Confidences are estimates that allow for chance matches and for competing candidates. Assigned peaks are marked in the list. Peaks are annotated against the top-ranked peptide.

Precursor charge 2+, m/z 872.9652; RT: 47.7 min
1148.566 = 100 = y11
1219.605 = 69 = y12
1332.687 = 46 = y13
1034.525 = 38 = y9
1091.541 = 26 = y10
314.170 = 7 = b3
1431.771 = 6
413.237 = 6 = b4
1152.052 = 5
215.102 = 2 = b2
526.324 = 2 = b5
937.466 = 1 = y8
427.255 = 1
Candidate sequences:
* DVVVLAGGPSYNVELGR: 99%
Formula: C77H125N21O25
Calculated mass: 1743.9155 Da
Error: +0.2 ppm
Matched intensity: 96%
Backbone bonds with an ion: 8 of 16
Order not fixed by the main ion series: D1-V2, S10-R17

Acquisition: Peptides were generated by digestion with trypsin. Instrument of acquisition: Q Exactive.